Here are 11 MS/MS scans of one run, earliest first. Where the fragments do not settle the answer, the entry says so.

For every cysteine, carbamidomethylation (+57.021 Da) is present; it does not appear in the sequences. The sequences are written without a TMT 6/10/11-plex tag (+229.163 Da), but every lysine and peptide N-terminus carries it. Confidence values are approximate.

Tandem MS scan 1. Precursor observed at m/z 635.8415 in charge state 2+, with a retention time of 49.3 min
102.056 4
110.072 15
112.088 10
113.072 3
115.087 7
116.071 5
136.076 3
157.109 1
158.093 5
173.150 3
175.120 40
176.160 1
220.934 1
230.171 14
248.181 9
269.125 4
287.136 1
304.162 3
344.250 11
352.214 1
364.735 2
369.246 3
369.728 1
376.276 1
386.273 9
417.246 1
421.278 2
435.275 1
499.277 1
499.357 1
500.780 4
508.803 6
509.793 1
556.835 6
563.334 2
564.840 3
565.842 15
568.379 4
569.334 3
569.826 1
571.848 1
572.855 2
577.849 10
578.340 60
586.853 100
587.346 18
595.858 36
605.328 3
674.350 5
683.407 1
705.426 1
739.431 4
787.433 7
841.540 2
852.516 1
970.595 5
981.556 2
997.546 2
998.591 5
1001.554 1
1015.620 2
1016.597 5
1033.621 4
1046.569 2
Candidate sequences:
1) RLS(+79.97)STLER: 0.95
Chemical formula: C47[13C]4H93N15[15N]O19P; Protein: Striated muscle-specific serine/threonine-protein kinase (Speg, Q62407); Taxon: Mus musculus
Annotation: 102.056 -> imm. E; 112.088 -> imm. R-NH3; 157.109 -> y1-H2O+; 158.093 -> y1-NH3+; 175.120 -> y1+; 230.171 -> tag ion; 287.136 -> y2-NH3+; 304.162 -> y2+; 386.273 -> b1+; 417.246 -> y3+; 435.275 -> b6-H3PO4++; 499.357 -> b2+; 568.379 -> b3-H3PO4+; 586.853 -> prec-H3PO4++; 605.328 -> y5+; 674.350 -> y6-H3PO4+; 787.433 -> y7-H3PO4+; 998.591 -> b7-H3PO4+

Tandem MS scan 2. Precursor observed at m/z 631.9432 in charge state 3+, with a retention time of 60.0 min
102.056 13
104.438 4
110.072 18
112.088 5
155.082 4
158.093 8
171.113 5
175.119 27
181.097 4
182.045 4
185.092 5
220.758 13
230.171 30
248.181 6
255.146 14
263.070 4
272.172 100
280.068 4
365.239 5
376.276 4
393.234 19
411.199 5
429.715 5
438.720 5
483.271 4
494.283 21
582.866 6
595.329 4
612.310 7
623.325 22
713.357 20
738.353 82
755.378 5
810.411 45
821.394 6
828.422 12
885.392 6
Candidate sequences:
1) YTEDM(+15.99)TPTEQT(+79.97)PR: 0.98
Chemical formula: C73[13C]4H122N18[15N]O32PS; Protein: Prickle-like protein 2 (Prickle2, Q80Y24); Taxon: Mus musculus
Annotation: 102.056 -> imm. E; 112.088 -> imm. R-NH3; 158.093 -> y1-NH3+; 175.119 -> y1+; 230.171 -> tag ion; 255.146 -> y2-NH3+; 263.070 -> int. DM(+15.99); 272.172 -> y2+; 365.239 -> a1+; 393.234 -> b1+; 483.271 -> y4-H3PO4+; 494.283 -> b2+; 595.329 -> a3+; 612.310 -> y5-H3PO4+; 623.325 -> b3+; 713.357 -> y6-H3PO4+; 738.353 -> b4+; 810.411 -> y7-H3PO4+; 821.394 -> b5-CH4SO+; 885.392 -> b5+

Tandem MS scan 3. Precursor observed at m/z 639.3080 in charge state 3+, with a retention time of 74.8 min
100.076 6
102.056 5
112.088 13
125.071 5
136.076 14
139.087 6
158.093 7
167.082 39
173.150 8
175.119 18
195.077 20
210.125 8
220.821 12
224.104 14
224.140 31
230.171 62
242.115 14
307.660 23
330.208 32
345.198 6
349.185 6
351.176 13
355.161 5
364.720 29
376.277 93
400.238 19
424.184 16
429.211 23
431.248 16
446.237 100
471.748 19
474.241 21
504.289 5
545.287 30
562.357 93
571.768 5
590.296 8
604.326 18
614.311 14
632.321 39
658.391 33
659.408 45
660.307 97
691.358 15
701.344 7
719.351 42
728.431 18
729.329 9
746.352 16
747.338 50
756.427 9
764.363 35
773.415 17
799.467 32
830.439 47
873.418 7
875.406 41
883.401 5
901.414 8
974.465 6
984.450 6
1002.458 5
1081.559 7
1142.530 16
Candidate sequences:
1) SGGNSSSS(+79.97)LGDIVPSSR: 0.50
2) SGGNSSS(+79.97)SLGDIVPSSR: 0.30
3) SGGNSS(+79.97)SSLGDIVPSSR: 0.10
Localization is not certain.
Protein: Voltage-dependent L-type calcium channel subunit beta-2 (Cacnb2, Q8CC27); Taxon: Mus musculus
Annotation (best match): 112.088 -> imm. R-NH3; 158.093 -> y1-NH3+; 175.119 -> y1+; 230.171 -> tag ion; 349.185 -> y3+; 429.211 -> y4-NH3+; 431.248 -> b3+; 446.237 -> y4+; 545.287 -> b4+; 604.326 -> a5+; 614.311 -> b5-H2O+; 632.321 -> b5+; 658.391 -> y6+; 691.358 -> a6+; 701.344 -> b6-H2O+; 719.351 -> b6+; 773.415 -> y7+; 830.439 -> y8+; 875.406 -> b8-H3PO4+

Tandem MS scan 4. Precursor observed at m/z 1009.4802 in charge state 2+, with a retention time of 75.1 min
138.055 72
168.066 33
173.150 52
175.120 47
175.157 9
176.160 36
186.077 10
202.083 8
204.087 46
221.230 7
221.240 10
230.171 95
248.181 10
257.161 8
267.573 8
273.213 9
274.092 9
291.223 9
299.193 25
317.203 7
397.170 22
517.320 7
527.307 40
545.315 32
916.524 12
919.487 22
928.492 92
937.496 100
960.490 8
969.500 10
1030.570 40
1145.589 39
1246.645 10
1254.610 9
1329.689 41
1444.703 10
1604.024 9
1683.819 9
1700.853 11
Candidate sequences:
1) S(+79.97)LDM(+15.99)TDNTNSQLVVR: 0.98
Chemical formula: C76[13C]4H138N22[15N]O33PS; Protein: Rho guanine nucleotide exchange factor 7 (Arhgef7, Q9ES28); Taxon: Mus musculus
Annotation: 175.120 -> y1+; 230.171 -> tag ion; 257.161 -> y2-NH3+; 397.170 -> b1+; 527.307 -> b3-H3PO4+; 916.524 -> y8+; 960.490 -> prec-H3PO4++; 1030.570 -> y9+; 1145.589 -> y10+; 1246.645 -> y11+; 1329.689 -> y12-CH4SO+; 1444.703 -> y13-CH4SO+

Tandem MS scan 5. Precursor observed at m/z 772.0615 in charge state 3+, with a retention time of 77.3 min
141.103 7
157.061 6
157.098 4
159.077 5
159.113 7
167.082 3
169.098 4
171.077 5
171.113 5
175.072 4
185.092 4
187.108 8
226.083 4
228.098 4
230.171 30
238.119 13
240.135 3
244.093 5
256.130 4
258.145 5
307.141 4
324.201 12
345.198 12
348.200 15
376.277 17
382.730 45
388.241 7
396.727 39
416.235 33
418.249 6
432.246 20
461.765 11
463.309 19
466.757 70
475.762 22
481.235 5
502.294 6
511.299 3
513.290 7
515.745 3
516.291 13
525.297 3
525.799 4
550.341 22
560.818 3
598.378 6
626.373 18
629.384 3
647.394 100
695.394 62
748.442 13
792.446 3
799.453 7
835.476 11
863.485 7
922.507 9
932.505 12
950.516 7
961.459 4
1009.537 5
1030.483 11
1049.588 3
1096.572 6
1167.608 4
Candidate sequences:
1) DAPIS(+79.97)PASVASSSSTPSSK: 0.99
Chemical formula: C89[13C]8H163N22[15N]2O38P; Protein: Transducin-like enhancer protein 4 (Tle4, Q62441); Taxon: Mus musculus
Annotation: 141.103 -> int. AP-CO; 157.061 -> int. SS-H2O; 157.098 -> int. PS-CO; 159.077 -> int. AS; 159.113 -> int. SV-CO; 167.082 -> int. PS-H2O; 169.098 -> int. AP; 171.113 -> int. VA; 175.072 -> int. SS; 185.092 -> int. PS; 187.108 -> int. SV; 230.171 -> tag ion; 238.119 -> int. PAS-H2O; 240.135 -> int. ASV-H2O; 256.130 -> int. PAS; 258.145 -> int. ASV; 324.201 -> y4++; 345.198 -> b1+; 376.277 -> y1+; 388.241 -> a2+; 416.235 -> b2+; 463.309 -> y2+; 513.290 -> b3+; 550.341 -> y3+; 598.378 -> a4+; 626.373 -> b4+; 629.384 -> y4-H2O+; 647.394 -> y4+; 695.394 -> b5-H3PO4+; 748.442 -> y5+; 792.446 -> b6-H3PO4+; 835.476 -> y6+; 863.485 -> b7-H3PO4+; 922.507 -> y7+; 950.516 -> b8-H3PO4+; 961.459 -> b7+; 1009.537 -> y8+; 1030.483 -> b8-H2O+; 1049.588 -> b9-H3PO4+; 1096.572 -> y9+; 1167.608 -> y10+

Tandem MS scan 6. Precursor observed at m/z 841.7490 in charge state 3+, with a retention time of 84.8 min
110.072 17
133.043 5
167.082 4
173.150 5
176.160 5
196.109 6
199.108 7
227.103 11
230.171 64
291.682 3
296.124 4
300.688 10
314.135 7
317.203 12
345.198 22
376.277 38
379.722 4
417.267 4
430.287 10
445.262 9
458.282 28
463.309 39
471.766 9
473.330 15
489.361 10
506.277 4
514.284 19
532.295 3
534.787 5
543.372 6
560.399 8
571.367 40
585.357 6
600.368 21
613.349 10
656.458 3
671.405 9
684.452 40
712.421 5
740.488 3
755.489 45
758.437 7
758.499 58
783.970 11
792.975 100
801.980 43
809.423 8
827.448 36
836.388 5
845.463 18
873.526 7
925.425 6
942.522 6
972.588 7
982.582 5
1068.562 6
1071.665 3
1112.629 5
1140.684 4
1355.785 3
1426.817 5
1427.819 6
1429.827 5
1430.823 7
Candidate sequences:
1) DIILAPESCEGS(+79.97)PSSAHSK: 0.99
Chemical formula: C98[13C]8H174N25[15N]2O39PS
Annotation: 110.072 -> imm. H; 133.043 -> imm. C(cam); 199.108 -> int. PE-CO; 227.103 -> int. PE; 230.171 -> tag ion; 291.682 -> y3-H2O++; 296.124 -> int. PES-H2O; 300.688 -> y3++; 314.135 -> int. PES; 317.203 -> a1+; 345.198 -> b1+; 376.277 -> y1+; 379.722 -> y5++; 430.287 -> a2+; 458.282 -> b2+; 463.309 -> y2+; 471.766 -> y7++; 506.277 -> y8-H3PO4++; 534.787 -> y9-H3PO4++; 543.372 -> a3+; 571.367 -> b3+; 600.368 -> y3+; 656.458 -> a4+; 671.405 -> y4+; 684.452 -> b4+; 755.489 -> b5+; 758.437 -> y5+; 845.463 -> y6+; 942.522 -> y7+; 1068.562 -> y9-H3PO4+

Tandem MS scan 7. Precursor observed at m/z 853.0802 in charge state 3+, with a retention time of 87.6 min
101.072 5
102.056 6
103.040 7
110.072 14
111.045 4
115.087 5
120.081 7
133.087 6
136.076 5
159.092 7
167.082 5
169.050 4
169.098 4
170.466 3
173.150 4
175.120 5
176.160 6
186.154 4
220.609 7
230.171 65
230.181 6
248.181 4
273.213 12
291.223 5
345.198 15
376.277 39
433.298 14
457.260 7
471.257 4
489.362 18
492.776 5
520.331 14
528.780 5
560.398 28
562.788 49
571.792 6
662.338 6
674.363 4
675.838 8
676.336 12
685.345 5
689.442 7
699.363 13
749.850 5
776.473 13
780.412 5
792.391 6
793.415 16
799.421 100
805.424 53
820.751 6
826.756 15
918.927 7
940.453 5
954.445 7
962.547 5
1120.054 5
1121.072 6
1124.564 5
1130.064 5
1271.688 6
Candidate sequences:
1) DNTRPGANS(+79.97)PEM(+15.99)WSEAIK: 0.99
Chemical formula: C100[13C]8H172N27[15N]2O38PS; Protein: ATP-dependent RNA helicase DDX1 (Ddx1, Q91VR5); Taxon: Mus musculus
Annotation: 102.056 -> imm. E; 159.092 -> imm. W; 230.171 -> tag ion; 345.198 -> b1+; 376.277 -> y1+; 471.257 -> b7++; 489.362 -> y2+; 560.398 -> y3+; 562.788 -> b9-H3PO4++; 675.838 -> b11-H3PO4++; 676.336 -> b11-H3PO4++ 13C; 689.442 -> y4+; 699.363 -> b4-NH3+; 776.473 -> y5+; 962.547 -> y6+; 1124.564 -> b9-H3PO4+; 1271.688 -> y9-CH4SO+

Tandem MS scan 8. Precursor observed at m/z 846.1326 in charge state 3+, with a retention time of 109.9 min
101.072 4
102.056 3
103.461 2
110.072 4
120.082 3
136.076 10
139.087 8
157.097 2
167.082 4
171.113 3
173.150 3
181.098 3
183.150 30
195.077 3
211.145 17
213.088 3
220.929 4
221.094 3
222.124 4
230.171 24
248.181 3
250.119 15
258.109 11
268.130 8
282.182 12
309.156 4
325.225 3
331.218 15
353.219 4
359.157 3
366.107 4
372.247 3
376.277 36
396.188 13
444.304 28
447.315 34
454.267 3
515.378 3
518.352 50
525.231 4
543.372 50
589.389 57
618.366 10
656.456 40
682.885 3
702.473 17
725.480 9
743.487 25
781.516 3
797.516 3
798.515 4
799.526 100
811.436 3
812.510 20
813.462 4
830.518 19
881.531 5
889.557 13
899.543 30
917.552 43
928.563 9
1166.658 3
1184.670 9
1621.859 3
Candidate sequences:
1) TLVLSSSPTS(+79.97)PTQEPLAAAK: 0.75
2) TLVLSSSPT(+79.97)SPTQEPLAAAK: 0.15
3) TLVLSSSPTSPT(+79.97)QEPLAAAK: 0.05
Localization is not certain.
Protein: Rab-3A-interacting protein (Rab3ip, Q68EF0); Taxon: Mus musculus
Annotation (best match): 101.072 -> imm. Q; 102.056 -> imm. E; 183.150 -> int. PL-CO; 211.145 -> int. PL; 230.171 -> tag ion; 258.109 -> int. QE; 282.182 -> int. PLA; 331.218 -> b1+; 353.219 -> int. PLAA; 359.157 -> int. TQE; 366.107 -> int. PTS(+79.97); 376.277 -> y1+; 444.304 -> b2+; 447.315 -> y2+; 515.378 -> a3+; 518.352 -> y3+; 543.372 -> b3+; 589.389 -> y4+; 656.456 -> b4+; 702.473 -> y5+; 725.480 -> b5-H2O+; 743.487 -> b5+; 799.526 -> y6+; 812.510 -> b6-H2O+; 830.518 -> b6+; 889.557 -> a7+; 899.543 -> b7-H2O+; 917.552 -> b7+; 928.563 -> y7+; 1184.670 -> b10-H3PO4+

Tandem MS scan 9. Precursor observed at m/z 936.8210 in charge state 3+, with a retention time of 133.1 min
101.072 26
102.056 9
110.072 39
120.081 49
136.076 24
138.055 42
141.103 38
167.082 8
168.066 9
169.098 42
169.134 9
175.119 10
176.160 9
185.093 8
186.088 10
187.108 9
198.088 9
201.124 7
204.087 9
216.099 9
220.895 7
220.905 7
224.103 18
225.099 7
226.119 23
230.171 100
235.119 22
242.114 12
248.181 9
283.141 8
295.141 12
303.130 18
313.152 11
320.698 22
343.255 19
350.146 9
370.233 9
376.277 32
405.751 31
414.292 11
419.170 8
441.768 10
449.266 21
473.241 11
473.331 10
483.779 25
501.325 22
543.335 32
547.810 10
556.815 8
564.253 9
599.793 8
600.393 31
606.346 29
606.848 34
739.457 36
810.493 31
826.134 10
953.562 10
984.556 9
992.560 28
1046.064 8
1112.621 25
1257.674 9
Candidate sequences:
1) LAEPVASSQVLIVAAAAPTS(+79.97)PDHSPA: 0.45
2) LAEPVASSQVLIVAAAAPTSPDHS(+79.97)PA: 0.35
3) LAEPVASSQVLIVAAAAPT(+79.97)SPDHSPA: 0.10
Localization is not certain.
Protein: Voltage-dependent calcium channel beta subunit-associated regulatory protein (Cbarp, Q66L44); Taxon: Mus musculus
Annotation (best match): 101.072 -> imm. Q; 102.056 -> imm. E; 110.072 -> imm. H; 169.098 -> y2-H2O+; 187.108 -> y2+; 230.171 -> tag ion; 343.255 -> b1+; 414.292 -> b2+; 543.335 -> b3+; 739.457 -> b5+; 810.493 -> b6+; 984.556 -> b8+; 1112.621 -> b9+

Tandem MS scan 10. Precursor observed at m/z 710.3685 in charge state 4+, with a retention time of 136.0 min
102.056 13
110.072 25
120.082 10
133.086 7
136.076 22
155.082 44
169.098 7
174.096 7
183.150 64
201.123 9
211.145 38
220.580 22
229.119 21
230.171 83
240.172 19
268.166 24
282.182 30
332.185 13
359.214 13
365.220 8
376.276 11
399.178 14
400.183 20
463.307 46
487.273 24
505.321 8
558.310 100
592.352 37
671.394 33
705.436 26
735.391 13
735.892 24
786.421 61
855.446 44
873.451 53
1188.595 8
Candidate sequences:
1) EAGALDSLPGIPLATSS(+79.97)EDLEKS: 0.35
2) EAGALDSLPGIPLATS(+79.97)SEDLEKS: 0.30
3) EAGALDSLPGIPLAT(+79.97)SSEDLEKS: 0.20
Localization is not certain.
Protein: Galanin peptides (Gal, P47212); Taxon: Mus musculus
Annotation (best match): 102.056 -> imm. E; 155.082 -> int. PG; 183.150 -> int. LP-CO; 201.123 -> int. SL; 211.145 -> int. LP; 229.119 -> int. LD; 230.171 -> tag ion; 268.166 -> int. LPG; 282.182 -> int. PLA; 359.214 -> b1+; 365.220 -> int. PGIP; 463.307 -> y2+; 487.273 -> b3+; 558.310 -> b4+; 592.352 -> y3+; 671.394 -> b5+; 705.436 -> y4+; 786.421 -> b6+; 855.446 -> b7-H2O+; 873.451 -> b7+

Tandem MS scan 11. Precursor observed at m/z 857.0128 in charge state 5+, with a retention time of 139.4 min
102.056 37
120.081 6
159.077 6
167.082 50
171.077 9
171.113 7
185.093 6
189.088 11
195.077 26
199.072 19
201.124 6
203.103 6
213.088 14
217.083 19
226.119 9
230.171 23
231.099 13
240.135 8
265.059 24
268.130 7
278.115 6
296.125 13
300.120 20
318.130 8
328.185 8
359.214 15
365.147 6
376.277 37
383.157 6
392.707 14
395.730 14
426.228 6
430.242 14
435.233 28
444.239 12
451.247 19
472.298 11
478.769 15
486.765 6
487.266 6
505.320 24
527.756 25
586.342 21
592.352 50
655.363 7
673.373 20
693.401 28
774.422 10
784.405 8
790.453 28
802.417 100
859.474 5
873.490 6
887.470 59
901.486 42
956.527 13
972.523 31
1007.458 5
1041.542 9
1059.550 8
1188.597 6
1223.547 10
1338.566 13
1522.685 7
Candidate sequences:
1) ELNSEVASETESTVDSEFSRPQFEDLAPS(+79.97)PTSEK: 0.90
Chemical formula: C174[13C]8H285N42[15N]2O72P; Protein: Dystrobrevin alpha (Dtna, Q9D2N4); Taxon: Mus musculus
Annotation: 102.056 -> imm. E; 120.081 -> imm. F; 159.077 -> int. AS; 171.077 -> int. ST-H2O; 171.113 -> int. VA; 189.088 -> int. ST; 199.072 -> int. SE-H2O; 201.124 -> int. TV; 203.103 -> int. ET-CO; 213.088 -> int. ET-H2O; 217.083 -> int. SE; 226.119 -> int. PQ; 230.171 -> tag ion; 231.099 -> int. ET; 265.059 -> int. PS(+79.97); 300.120 -> int. SET-H2O; 318.130 -> int. SET; 359.214 -> b1+; 376.277 -> y1+; 395.730 -> y5++; 430.242 -> y6-H3PO4++; 472.298 -> b2+; 478.769 -> y7-H3PO4++; 505.320 -> y2+; 527.756 -> y7++; 586.342 -> b3+; 592.352 -> y3+; 655.363 -> b4-H2O+; 673.373 -> b4+; 693.401 -> y4+; 774.422 -> a5+; 784.405 -> b5-H2O+; 790.453 -> y5+; 802.417 -> b5+; 859.474 -> y6-H3PO4+; 873.490 -> a6+; 901.486 -> b6+; 956.527 -> y7-H3PO4+; 972.523 -> b7+; 1041.542 -> b8-H2O+; 1059.550 -> b8+; 1188.597 -> b9+

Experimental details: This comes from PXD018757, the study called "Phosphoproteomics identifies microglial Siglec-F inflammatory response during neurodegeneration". Species of origin: Mus musculus. Sample details: method: TMT labelled, phosphopeptide enrichment, LC-MS/MS. The sample was digested using trypsin. Fragmentation | HCD.